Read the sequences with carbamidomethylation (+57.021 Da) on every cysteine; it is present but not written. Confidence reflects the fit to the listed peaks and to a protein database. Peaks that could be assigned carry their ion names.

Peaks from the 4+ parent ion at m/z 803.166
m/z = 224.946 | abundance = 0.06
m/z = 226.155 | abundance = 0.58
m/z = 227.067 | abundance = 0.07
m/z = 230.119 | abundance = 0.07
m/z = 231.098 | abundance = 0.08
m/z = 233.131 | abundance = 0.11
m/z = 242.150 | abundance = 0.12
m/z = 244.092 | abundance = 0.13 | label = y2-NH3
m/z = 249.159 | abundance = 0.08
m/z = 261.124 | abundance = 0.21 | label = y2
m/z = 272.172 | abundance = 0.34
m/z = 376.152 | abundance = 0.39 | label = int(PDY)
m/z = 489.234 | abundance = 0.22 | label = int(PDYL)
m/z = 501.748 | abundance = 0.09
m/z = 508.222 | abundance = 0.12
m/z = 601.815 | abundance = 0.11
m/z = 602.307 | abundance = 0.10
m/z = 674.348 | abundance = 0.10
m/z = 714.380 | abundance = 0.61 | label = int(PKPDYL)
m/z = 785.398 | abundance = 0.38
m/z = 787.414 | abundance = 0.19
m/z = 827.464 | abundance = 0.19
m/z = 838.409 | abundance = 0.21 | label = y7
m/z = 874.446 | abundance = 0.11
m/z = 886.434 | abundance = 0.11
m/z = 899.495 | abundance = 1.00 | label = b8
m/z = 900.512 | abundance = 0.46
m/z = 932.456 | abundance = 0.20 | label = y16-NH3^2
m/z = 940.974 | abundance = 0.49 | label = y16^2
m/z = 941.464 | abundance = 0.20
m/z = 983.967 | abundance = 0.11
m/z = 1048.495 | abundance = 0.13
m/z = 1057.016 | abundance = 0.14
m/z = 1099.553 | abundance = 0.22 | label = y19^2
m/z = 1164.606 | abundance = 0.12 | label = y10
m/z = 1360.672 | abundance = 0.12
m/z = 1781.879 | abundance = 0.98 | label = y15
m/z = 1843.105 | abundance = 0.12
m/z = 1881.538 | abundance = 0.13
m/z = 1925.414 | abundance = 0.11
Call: GKPKPDYLISTEVSMYHVRAVKQGTYNQ (confidence 0.90)
Elemental formula: C143H225N39O43S | Theoretical neutral mass: 3208.6339 Da | Backbone bonds with an ion: 7 of 27 | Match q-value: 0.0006 | Observed mass: 3208.635 Da | Residues whose order the peaks leave open: G1-L8, S10-E12, S14-V18, R19-V21, K22-Y26, N27-Q28

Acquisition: The sample: organism: Bacillus sp. Digest: trypsin.